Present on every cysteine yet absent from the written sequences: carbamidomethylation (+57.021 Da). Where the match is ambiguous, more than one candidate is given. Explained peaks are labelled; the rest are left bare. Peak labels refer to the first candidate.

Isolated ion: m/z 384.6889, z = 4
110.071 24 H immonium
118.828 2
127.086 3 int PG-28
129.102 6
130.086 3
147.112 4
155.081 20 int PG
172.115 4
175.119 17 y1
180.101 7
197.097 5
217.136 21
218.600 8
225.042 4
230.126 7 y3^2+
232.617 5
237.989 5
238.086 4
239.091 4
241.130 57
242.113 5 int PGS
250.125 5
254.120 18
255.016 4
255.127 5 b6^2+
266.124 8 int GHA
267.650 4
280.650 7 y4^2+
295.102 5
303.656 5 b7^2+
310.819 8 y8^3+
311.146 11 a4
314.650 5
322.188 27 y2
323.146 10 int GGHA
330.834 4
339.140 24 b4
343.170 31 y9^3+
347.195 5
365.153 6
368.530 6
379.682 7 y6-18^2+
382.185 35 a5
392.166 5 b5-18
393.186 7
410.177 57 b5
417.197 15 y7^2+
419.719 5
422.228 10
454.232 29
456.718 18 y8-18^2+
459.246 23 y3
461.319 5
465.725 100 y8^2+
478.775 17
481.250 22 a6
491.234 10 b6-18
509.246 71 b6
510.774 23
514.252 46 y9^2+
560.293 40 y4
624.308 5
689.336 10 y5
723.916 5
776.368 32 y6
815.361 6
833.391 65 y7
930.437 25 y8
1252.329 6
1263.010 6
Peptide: SGGHAVPPGSETHFR (very strong)
Modified residues: none; Calculated mass: 1534.7277 Da; Precursor error: -0.8 ppm; Protein's organism: Homo sapiens; Order taken from the database: S1-H4

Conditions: The sample was prepared from Homo sapiens. Tandem mass spectra were obtained by HCD.